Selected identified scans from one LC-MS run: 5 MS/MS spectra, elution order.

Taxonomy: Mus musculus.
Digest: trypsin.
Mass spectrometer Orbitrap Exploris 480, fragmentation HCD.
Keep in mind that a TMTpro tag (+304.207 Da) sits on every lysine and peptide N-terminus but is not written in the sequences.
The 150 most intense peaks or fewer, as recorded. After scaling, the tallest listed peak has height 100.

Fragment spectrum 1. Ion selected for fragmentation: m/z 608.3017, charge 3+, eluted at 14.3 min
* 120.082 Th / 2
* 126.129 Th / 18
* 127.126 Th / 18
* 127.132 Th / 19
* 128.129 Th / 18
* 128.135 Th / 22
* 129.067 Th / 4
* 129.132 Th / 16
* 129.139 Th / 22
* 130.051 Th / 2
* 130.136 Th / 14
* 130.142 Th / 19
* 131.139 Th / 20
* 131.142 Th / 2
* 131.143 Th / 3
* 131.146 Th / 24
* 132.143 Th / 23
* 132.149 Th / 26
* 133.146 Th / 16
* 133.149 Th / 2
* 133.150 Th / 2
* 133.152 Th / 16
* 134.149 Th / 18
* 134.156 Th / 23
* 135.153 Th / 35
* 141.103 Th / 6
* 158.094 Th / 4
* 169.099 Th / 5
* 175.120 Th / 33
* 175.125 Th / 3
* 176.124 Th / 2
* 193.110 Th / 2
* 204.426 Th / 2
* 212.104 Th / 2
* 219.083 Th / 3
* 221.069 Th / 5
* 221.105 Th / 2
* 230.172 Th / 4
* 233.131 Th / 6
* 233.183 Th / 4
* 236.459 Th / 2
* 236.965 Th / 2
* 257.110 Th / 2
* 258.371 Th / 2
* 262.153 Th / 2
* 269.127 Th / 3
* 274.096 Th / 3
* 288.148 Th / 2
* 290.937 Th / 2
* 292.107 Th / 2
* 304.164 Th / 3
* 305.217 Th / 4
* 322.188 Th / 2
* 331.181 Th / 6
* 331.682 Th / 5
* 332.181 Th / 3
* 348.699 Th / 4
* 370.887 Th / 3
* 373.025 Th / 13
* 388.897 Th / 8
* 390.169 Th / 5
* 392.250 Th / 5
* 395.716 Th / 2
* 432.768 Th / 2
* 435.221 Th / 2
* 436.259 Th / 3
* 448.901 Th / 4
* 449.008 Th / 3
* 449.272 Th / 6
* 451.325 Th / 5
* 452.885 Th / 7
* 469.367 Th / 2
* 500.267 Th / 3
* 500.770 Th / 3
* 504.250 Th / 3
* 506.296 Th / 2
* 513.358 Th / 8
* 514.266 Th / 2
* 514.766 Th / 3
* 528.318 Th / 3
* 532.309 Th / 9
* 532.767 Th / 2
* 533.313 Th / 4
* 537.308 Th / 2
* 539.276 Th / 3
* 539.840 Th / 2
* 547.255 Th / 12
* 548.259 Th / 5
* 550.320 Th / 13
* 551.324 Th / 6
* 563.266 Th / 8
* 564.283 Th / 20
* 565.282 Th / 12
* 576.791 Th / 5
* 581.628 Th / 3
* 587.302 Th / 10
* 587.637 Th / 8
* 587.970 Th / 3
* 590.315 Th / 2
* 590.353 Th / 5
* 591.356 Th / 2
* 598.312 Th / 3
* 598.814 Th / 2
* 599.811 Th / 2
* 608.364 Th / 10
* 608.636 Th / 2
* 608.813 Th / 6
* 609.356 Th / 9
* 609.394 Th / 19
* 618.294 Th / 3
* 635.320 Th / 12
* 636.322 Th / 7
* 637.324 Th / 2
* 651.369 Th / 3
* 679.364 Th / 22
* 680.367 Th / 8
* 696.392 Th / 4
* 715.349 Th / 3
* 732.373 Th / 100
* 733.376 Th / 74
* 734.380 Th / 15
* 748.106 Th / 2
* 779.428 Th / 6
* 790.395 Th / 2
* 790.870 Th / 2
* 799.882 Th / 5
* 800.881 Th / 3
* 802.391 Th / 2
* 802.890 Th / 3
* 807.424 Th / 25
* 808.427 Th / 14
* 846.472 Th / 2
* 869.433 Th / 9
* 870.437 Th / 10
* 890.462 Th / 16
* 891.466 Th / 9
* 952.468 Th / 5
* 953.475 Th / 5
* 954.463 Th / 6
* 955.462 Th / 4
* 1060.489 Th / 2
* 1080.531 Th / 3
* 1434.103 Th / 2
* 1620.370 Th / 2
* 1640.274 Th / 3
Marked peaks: y6 732.373, y6 isotope 733.376, reporter 135.153, y1 175.120, reporter 132.149, b5 807.424, reporter 131.146, reporter 132.143, reporter 134.156, reporter 129.139, b4 679.364, reporter 128.135, y4 564.283, reporter 131.139, reporter 127.132, reporter 130.142, reporter 126.129, reporter 134.149, reporter 127.126, reporter 128.129, reporter 133.152, reporter 129.132, b6-CH4SO 890.462, reporter 133.146, y6 2nd isotope 734.380, reporter 130.136, b5 isotope 808.427, b3 550.320, y4-NH3 547.255, y4 isotope 565.282, y5 635.320, y7 isotope 870.437, y7 869.433, b3-H2O 532.309, b6-CH4SO isotope 891.466, b4 isotope 680.367, y5 isotope 636.322, a5 779.428, PA-CO internal 141.103, b2 449.272, b6 954.463, b3 isotope 551.324, PA internal 169.099, y4-NH3 isotope 548.259, y8-CH4SO 952.468, y8-CH4SO isotope 953.475, PYE internal 390.169, b1 392.250, b6 isotope 955.462, tag ion 305.217, y1-NH3 158.094, b3-H2O isotope 533.313, a4 651.369, y9-CH4SO 1080.531, y6-NH3 715.349, y5-NH3 618.294, y2 304.164, reporter 131.143, reporter 133.150, y1 isotope 176.124, y7++ 435.221, y5 2nd isotope 637.324, reporter 133.149, b5-NH3 790.395, reporter 131.142
Sequence: SGTEQM(ox)HPAPYER
Conf.: 99%
Modified residues: oxidation on M6
Chemical formula: C71[13C]7H120N20[15N]2O26S
Calculated monoisotopic mass: 1821.8640 Da
Source protein: RalBP1-associated Eps domain-containing protein 2 (Reps2, Q80XA6)

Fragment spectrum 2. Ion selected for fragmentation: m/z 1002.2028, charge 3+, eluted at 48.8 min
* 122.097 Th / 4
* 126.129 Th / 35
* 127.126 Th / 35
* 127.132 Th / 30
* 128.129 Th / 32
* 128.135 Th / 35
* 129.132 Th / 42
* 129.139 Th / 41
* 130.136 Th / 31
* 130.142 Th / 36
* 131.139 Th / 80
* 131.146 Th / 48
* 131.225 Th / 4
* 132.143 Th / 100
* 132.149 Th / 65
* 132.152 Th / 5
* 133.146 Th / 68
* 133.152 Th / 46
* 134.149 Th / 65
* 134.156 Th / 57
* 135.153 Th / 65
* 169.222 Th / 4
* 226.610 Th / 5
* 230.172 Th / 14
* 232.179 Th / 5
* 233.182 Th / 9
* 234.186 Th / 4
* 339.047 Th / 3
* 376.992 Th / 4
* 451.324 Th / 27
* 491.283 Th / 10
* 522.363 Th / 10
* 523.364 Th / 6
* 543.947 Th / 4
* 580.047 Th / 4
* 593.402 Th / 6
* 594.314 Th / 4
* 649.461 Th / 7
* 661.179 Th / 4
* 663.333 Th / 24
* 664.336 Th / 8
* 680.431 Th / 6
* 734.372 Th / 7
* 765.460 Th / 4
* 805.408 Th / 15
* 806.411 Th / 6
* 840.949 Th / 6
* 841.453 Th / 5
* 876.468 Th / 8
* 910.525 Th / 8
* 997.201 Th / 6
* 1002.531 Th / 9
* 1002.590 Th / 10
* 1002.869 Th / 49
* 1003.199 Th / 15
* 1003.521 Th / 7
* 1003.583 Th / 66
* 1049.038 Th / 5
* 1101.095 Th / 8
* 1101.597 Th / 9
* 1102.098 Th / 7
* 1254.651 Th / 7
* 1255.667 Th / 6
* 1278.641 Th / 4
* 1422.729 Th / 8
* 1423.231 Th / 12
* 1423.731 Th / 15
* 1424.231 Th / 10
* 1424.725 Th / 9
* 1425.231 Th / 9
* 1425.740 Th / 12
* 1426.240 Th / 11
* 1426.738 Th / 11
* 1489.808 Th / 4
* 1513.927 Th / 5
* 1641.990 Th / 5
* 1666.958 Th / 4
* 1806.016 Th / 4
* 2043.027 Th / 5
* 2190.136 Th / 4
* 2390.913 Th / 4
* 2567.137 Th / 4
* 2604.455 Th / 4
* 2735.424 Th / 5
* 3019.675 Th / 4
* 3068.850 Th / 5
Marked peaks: reporter 132.143, reporter 131.139, reporter 133.146, reporter 132.149, reporter 135.153, reporter 134.149, reporter 134.156, reporter 131.146, reporter 133.152, reporter 129.132, reporter 129.139, reporter 130.142, reporter 127.126, reporter 126.129, reporter 128.135, reporter 128.129, reporter 130.136, reporter 127.132, y1 451.324, b4 663.333, b6 805.408, y2 522.363, b2 491.283, b4 isotope 664.336, y6 910.525, b5 734.372, y10 1254.651, y4 680.431, b6 isotope 806.411, y3 593.402, y2 isotope 523.364, reporter 132.152
Sequence: GEGDAAPSEEKAGSAETESAAK
Conf.: 90%
Modified residues: only the fixed ones
Chemical formula: C107[13C]21H209N27[15N]6O48
Calculated monoisotopic mass: 3003.5454 Da
Source protein: Neuromodulin (Gap43, P06837)

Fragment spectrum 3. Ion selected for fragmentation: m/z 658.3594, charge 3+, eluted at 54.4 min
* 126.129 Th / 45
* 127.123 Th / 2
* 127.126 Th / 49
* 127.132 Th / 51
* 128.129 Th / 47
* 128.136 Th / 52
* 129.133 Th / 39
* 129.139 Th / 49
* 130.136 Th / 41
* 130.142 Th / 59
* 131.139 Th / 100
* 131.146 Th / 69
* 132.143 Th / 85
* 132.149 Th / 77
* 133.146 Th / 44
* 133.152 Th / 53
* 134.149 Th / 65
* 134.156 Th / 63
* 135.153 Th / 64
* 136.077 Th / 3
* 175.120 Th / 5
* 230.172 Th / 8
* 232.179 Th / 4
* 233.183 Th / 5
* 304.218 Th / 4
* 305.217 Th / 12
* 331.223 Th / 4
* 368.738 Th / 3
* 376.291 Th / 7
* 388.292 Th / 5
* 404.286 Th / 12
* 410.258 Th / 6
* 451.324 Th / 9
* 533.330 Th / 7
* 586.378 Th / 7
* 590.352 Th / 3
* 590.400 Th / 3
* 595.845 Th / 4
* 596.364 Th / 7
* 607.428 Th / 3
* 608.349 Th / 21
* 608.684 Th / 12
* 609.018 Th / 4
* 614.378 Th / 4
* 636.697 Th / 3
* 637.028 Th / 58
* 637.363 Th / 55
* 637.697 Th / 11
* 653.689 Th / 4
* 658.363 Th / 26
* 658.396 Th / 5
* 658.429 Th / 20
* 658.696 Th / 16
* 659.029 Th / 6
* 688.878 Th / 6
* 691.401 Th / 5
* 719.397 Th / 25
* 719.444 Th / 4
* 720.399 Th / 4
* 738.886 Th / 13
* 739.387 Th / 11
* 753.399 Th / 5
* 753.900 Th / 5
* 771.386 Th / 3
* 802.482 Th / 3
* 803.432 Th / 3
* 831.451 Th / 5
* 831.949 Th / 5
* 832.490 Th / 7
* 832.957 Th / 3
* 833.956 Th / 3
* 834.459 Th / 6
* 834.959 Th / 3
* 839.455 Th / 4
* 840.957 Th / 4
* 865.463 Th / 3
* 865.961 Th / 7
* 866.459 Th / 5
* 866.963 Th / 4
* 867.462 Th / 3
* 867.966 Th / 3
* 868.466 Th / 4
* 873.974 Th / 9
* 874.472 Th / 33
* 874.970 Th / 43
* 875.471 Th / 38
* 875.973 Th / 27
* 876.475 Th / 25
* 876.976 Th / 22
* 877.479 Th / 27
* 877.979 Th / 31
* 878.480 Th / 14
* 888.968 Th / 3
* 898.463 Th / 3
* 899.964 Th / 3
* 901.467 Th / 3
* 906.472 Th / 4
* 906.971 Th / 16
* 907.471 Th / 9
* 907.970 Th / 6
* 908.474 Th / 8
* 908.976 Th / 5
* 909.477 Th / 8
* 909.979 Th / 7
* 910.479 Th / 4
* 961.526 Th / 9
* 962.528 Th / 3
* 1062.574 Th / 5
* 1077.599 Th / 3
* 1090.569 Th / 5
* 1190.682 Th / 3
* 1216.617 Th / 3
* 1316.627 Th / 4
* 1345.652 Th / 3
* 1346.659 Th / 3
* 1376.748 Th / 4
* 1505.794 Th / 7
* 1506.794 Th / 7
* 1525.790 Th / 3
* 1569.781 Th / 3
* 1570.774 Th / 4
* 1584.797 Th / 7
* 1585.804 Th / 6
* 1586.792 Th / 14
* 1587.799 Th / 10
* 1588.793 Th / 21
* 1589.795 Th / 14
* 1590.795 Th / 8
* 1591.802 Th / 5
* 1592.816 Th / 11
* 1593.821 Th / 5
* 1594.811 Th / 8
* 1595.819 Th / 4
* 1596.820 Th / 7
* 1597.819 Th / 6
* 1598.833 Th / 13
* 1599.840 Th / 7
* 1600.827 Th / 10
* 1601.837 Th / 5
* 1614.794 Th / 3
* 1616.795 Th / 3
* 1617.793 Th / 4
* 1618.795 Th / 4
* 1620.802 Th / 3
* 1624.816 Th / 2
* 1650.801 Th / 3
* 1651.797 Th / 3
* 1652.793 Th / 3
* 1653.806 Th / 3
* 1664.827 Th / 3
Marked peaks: reporter 131.139, reporter 132.143, reporter 132.149, reporter 131.146, reporter 134.149, reporter 135.153, reporter 134.156, reporter 130.142, parent-CH4SO+++ 637.028, parent-CH4SO+++ isotope 637.363, reporter 133.152, reporter 128.136, reporter 127.132, reporter 127.126, reporter 129.139, reporter 128.129, reporter 126.129, reporter 133.146, reporter 130.136, reporter 129.133, parent+++ 658.363, b4 719.397, parent+++ isotope 658.696, b1 404.286, tag ion 305.217, parent-CH4SO+++ 2nd isotope 637.697, y1 451.324, b6 961.526, a1 376.291, y10-CH4SO 1505.794, b2 533.330, b5 832.490, y10-CH4SO isotope 1506.794, parent+++ 2nd isotope 659.029, a7 1062.574, b7 1090.569, a4 691.401, b4 isotope 720.399, y9-CH4SO 1376.748, y2++ 304.218, y3-NH3 719.444, y10 isotope 1570.774, b6 isotope 962.528, y7-CH4SO 1190.682, y2 607.428, b3 590.352, y10 1569.781, y6-CH4SO 1077.599, y2-NH3 590.400, y3++ 368.738, reporter 127.123
Sequence: VEGELEEM(ox)ERK
Conf.: 99%
Modified residues: oxidation on M8
Chemical formula: C71[13C]14H143N17[15N]4O29S
Calculated monoisotopic mass: 1972.0432 Da
Source protein: Myosin-10 (Myh10, Q61879)

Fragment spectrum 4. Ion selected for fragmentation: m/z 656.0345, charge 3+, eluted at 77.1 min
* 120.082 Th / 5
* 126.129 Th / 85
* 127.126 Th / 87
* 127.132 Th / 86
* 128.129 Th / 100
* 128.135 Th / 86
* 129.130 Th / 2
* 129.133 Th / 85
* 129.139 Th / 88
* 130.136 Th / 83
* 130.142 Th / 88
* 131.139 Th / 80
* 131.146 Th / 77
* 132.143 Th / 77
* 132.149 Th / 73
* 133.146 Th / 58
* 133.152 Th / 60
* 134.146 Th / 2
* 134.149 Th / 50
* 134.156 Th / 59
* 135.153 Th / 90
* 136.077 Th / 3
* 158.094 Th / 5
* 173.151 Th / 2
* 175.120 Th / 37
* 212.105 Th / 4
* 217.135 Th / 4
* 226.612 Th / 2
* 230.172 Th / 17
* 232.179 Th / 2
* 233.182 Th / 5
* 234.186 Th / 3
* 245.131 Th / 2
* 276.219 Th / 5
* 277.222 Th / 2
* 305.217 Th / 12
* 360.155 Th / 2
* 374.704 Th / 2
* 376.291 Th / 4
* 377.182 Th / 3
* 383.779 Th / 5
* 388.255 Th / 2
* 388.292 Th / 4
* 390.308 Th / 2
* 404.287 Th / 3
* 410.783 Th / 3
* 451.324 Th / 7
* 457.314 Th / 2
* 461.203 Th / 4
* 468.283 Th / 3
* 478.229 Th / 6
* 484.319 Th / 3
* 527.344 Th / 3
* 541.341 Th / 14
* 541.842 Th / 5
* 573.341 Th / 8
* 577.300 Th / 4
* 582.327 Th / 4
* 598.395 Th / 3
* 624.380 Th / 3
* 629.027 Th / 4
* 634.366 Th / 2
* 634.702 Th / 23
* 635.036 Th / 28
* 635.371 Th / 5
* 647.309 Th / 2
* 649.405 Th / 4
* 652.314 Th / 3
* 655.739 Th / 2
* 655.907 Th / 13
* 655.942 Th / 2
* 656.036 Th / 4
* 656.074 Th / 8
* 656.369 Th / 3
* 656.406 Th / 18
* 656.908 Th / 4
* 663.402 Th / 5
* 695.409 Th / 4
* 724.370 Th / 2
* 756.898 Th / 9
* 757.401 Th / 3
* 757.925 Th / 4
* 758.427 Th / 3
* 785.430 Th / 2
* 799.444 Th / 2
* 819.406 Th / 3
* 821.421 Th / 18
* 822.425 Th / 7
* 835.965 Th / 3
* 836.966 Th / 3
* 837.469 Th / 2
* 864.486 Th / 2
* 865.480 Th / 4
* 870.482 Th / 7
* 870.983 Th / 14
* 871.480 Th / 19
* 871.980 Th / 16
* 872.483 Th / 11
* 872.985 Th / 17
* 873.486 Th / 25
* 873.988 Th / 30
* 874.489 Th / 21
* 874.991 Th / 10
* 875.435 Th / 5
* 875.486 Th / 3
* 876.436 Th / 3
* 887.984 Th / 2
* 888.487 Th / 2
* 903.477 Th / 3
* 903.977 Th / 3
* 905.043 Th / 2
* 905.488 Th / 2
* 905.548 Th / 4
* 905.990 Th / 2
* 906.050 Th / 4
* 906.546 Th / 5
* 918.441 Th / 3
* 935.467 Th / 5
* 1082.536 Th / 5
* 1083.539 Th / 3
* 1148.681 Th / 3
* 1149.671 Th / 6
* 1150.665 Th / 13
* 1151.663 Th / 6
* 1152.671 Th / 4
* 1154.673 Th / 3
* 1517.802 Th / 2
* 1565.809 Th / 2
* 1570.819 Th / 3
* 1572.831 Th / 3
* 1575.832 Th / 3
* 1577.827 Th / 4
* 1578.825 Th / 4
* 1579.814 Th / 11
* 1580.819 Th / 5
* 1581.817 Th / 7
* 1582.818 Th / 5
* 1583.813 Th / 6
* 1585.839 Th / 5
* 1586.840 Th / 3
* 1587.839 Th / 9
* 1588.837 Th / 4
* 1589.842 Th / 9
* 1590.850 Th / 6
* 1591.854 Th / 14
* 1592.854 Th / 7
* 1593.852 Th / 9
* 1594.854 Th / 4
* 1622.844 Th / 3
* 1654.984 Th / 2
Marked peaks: reporter 128.129, reporter 135.153, reporter 130.142, reporter 129.139, reporter 127.126, reporter 127.132, reporter 128.135, reporter 129.133, reporter 126.129, reporter 130.136, reporter 131.139, reporter 132.143, reporter 131.146, reporter 132.149, reporter 133.152, reporter 134.156, reporter 133.146, reporter 134.149, y1 175.120, parent-CH4SO+++ isotope 635.036, parent-CH4SO+++ 634.702, y7 821.421, tag ion 305.217, b4++ 573.341, y7 isotope 822.425, y4 478.229, y9 1082.536, y8 935.467, parent-CH4SO+++ 2nd isotope 635.371, imm F 120.082, y1-NH3 158.094, y4-NH3 461.203, y5 577.300, parent+++ 656.036, b6++ 695.409, y10++ 757.925, y10++ isotope 758.427, y3 377.182, y9 isotope 1083.539, parent+++ isotope 656.369, y8-NH3 918.441, b10-NH3++ isotope 888.487, reporter 134.146, PFVTSD internal 647.309, y3-NH3 360.155, b10-NH3++ 887.984, y6 724.370, reporter 129.130
Sequence: M(ox)KFNPFVTSDR
Conf.: 99%
Modified residues: oxidation on M1
Chemical formula: C76[13C]14H142N18[15N]4O24S
Calculated monoisotopic mass: 1965.0639 Da
Source protein: Large ribosomal subunit protein uL24 (Rpl26, P61255)

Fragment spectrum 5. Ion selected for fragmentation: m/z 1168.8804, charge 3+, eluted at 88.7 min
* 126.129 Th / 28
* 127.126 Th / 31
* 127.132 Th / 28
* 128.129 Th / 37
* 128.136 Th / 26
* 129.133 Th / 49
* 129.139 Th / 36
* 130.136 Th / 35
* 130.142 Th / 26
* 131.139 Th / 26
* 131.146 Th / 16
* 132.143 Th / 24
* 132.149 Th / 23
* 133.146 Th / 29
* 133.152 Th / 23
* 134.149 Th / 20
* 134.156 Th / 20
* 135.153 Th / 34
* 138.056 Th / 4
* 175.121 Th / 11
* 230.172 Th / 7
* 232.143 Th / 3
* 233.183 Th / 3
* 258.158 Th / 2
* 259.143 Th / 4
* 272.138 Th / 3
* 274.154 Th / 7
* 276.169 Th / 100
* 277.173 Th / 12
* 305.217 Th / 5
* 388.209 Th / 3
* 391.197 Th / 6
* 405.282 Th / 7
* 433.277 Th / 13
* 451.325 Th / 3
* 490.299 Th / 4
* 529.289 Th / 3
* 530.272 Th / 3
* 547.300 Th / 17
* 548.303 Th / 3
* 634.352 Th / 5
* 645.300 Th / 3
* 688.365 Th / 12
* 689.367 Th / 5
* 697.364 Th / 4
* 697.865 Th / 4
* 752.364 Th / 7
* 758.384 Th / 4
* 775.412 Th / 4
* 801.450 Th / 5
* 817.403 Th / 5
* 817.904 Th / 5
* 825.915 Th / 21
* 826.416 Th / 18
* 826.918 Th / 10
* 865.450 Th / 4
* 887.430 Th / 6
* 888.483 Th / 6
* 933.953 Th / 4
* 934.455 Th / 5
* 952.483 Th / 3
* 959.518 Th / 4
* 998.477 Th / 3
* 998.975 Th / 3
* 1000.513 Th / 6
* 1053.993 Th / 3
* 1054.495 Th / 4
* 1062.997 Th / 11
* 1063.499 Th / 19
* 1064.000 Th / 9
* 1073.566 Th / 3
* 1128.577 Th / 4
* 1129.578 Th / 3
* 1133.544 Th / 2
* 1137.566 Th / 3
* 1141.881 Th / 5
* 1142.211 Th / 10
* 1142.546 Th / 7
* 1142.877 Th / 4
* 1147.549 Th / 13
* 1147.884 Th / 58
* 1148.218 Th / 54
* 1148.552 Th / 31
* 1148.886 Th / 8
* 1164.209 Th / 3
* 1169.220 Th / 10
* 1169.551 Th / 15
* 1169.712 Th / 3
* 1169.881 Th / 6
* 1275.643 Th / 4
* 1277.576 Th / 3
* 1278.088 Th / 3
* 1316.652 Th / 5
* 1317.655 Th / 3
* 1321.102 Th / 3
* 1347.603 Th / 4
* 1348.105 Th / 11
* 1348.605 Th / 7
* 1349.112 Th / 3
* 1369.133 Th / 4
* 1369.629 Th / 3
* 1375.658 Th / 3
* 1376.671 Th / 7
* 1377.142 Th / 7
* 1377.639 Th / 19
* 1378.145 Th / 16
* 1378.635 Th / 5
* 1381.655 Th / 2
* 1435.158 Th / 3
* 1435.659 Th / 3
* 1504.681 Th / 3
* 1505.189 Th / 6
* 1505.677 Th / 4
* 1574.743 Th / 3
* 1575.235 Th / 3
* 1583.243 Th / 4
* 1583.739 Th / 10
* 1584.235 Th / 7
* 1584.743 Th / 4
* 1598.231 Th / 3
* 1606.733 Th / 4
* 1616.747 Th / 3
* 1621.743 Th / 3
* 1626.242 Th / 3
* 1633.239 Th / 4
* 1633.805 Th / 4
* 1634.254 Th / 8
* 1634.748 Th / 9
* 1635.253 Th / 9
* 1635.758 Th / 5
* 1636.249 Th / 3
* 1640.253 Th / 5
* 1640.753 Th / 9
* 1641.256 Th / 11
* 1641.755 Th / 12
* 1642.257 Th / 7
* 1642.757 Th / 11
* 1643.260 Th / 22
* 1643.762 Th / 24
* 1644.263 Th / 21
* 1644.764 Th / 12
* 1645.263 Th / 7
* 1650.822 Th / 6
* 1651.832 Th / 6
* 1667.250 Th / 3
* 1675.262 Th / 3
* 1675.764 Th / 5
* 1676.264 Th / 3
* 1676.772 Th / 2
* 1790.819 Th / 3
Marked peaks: y2 276.169, reporter 129.133, reporter 128.129, reporter 129.139, reporter 130.136, reporter 135.153, reporter 127.126, reporter 133.146, reporter 126.129, reporter 127.132, reporter 131.139, reporter 130.142, reporter 128.136, reporter 132.143, reporter 132.149, reporter 133.152, y13++ 825.915, reporter 134.156, reporter 134.149, y23++ isotope 1377.639, y17++ isotope 1063.499, y13++ isotope 826.416, y4 547.300, y23++ 2nd isotope 1378.145, reporter 131.146, b1 433.277, parent-CH4SO+++ 1147.549, y2 isotope 277.173, y11-H2O++ 688.365, y17++ 1062.997, y1 175.121, y13++ 2nd isotope 826.918, y17++ 2nd isotope 1064.000, y23++ 1377.142, a1 405.282, y4++ 274.154, b4 752.364, y13 isotope 1651.832, y3 391.197, y7-NH3 887.430, y13 1650.822, y8-NH3 1000.513, b6-CH4SO 888.483, y13-NH3++ 817.403, tag ion 305.217, y15++ isotope 934.455, b5-CH4SO 801.450, y13-NH3++ isotope 817.904, b10-CH4SO 1316.652, y23++ 3rd isotope 1378.635, b25-NH3++ 1606.733, y17-H2O++ isotope 1054.495, y11++ isotope 697.865, b7-CH4SO 959.518, y11++ 697.364, b5 865.450, b2 490.299, y9-NH3 1128.577, y6-NH3 758.384, y2-NH3 259.143, y10-NH3 1275.643, y6 775.412, y13-NH3 1633.805, y15++ 933.953, y17-H2O++ 1053.993, b10-CH4SO isotope 1317.655, y4-H2O 529.289, y16++ isotope 998.975, y6++ 388.209, y4 isotope 548.303, b6 952.483, y4-NH3 530.272, DR internal 272.138, b14-CH4SO 1790.819, y5-NH3 645.300, b8-CH4SO 1073.566, y9-NH3 isotope 1129.578, b8 1137.566, y16++ 998.477, b12-CH4SO 1574.743, y2-H2O 258.158
Sequence: QGM(ox)DLSANQDEETDQETFQLEIDRDTR
Conf.: 99%
Modified residues: oxidation on M3
Chemical formula: C136[13C]7H227N39[15N]2O59S
Calculated monoisotopic mass: 3503.5919 Da
Source protein: Fascin (Fscn1, Q61553)